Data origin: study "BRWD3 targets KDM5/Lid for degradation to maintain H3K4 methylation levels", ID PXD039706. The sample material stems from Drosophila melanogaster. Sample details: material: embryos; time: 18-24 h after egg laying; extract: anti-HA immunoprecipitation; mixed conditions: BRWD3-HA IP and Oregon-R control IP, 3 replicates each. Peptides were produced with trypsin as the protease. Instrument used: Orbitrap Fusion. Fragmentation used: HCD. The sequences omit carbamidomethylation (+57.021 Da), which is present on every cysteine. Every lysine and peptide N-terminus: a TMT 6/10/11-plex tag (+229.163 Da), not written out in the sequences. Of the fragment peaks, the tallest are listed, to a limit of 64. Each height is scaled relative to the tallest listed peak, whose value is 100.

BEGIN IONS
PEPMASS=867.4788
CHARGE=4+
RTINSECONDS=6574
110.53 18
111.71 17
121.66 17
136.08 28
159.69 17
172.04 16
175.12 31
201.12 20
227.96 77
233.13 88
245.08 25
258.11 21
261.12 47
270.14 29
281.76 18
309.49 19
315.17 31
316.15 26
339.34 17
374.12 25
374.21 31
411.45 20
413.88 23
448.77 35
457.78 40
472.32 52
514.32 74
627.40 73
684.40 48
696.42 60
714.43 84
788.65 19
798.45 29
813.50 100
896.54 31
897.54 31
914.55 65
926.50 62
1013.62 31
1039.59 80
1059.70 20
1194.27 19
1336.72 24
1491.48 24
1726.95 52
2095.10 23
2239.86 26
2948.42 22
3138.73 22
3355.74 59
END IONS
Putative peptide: GQVLSVTVDEEQIIPYINTVLQNPDLALR
How sure: 90%
Lower-ranked matches: n/a
Modified residues: only the fixed ones
Theoretical neutral mass: 3465.8922 Da
Mass error: -1.8 ppm
Bonds covered: 13 of 28
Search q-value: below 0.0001
Source protein: Clathrin heavy chain (Chc, P29742)
Residues: 322-350
Taxon: Drosophila melanogaster
Neutral mass: 3465.886 Da
Order taken from the database: G1-V3, D9-I14, P15-V20, P24-D25, L26-L28
Ions assigned: imm. Y 136.08 | y1 175.12 | internal LS 201.12 | internal PY-CO 233.13 | internal DE 245.08 | internal EQ 258.11 | internal PY 261.12 | internal NTV 315.17 | internal TVD 316.15 | internal DEE 374.12 | internal IPY 374.21 | y4 472.32 | b3 514.32 | b4 627.40 | y6 684.40 | b5-H2O 696.42 | b5 714.43 | y7 798.45 | b6 813.50 | b7-H2O 896.54 | b7-H2O iso1 897.54 | b7 914.55 | y8 926.50 | b8 1013.62 | y9 1039.59 | y12-NH3 1336.72 | y15 1726.95